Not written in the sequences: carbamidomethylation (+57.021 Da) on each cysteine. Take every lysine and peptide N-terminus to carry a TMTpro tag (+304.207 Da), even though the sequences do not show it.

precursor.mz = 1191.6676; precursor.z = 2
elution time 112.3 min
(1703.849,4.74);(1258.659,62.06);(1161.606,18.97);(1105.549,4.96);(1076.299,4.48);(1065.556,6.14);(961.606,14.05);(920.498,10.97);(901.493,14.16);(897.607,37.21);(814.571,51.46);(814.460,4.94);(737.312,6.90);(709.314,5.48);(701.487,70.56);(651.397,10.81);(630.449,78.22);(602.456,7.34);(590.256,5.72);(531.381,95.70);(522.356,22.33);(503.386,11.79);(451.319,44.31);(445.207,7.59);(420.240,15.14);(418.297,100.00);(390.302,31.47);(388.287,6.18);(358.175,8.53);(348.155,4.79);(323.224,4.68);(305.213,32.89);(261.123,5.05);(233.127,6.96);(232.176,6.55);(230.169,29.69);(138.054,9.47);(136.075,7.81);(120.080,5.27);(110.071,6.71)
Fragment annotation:
* 451.319 = y1
* 522.356 = y2
* 651.397 = y3
* 814.460 = y4
* 901.493 = y5
* 1161.606 = y7
* 1258.659 = y8
* 418.297 = b1
* 531.381 = b2
* 630.449 = b3
* 701.487 = b4
* 814.571 = b5
* 961.606 = b6
* 897.607 = b6-CH4SO
* 390.302 = a1
* 503.386 = a2
* 602.456 = a3
* 233.127 = YP-CO internal
* 261.123 = YP internal
* 348.155 = PYS internal
* 358.175 = YPP internal
* 445.207 = PPYS internal
* 737.312 = PPYSYE internal
* 136.075 = immonium Y
* 305.213 = cleaved tag
Candidate sequences:
- LIVALM[Oxidation]YPPYSYEAK	99%
Theoretical neutral mass: 2381.3202 Da | Mass error: +0.2 ppm | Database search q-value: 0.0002 | Stretches of unproven order: P9-Y10

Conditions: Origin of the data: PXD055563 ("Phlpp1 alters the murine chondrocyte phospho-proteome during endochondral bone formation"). Biological source: Mus musculus. Sample conditions: material: chondrocytes; extract: total protein (unenriched); fraction: 11. The peptides come from proteins digested with trypsin. Acquisition was done on Orbitrap Fusion Lumos.